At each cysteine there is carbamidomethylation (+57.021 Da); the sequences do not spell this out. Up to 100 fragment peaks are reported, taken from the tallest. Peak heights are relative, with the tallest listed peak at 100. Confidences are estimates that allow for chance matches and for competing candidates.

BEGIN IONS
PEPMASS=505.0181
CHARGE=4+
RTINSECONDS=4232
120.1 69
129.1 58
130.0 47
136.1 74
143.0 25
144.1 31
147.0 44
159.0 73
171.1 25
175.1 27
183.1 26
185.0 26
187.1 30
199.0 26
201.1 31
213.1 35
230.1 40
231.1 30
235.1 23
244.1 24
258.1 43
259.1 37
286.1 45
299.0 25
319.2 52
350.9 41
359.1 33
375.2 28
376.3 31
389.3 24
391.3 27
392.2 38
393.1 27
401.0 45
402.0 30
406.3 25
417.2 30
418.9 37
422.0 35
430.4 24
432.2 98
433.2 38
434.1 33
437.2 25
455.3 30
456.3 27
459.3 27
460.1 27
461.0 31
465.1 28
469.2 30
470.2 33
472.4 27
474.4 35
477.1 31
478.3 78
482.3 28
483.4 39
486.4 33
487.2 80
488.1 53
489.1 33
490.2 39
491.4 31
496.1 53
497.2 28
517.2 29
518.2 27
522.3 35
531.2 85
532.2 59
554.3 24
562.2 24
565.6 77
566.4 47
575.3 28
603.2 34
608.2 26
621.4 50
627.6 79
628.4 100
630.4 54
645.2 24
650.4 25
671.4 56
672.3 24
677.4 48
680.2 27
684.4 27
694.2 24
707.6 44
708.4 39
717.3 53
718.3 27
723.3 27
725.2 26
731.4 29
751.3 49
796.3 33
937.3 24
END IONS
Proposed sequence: EKEEELESALQKLDSLR (prob. 99%)
Elemental formula: C85H145N23O33
Theoretical neutral mass: 2016.0375 Da
Error: +2.9 ppm
Intensity explained: 11%
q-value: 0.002
From protein: non-specific serine/threonine protein kinase (A0A913YF68)
Protein's organism: Exaiptasia diaphana
Residues whose order the peaks leave open: E1-K2, E7-S8, A9-L10, S15-L16
Marked peaks: y(1)+ 175.1, a(2)+ 230.1, b(2)+ 258.1, a(3)+ 359.1, y(3)+ 375.2, y(7)++ 430.4, y(4)+ 490.2, y(9)++ 522.3, y(5)+ 603.2, y(11)++ 630.4, b(5)+ 645.2, y(6)+ 731.4

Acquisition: Sample from Exaiptasia diaphana. Proteolysis: trypsin. Run on Orbitrap Fusion Lumos, fragmented with HCD. Fragment tolerance: 0.5 m/z.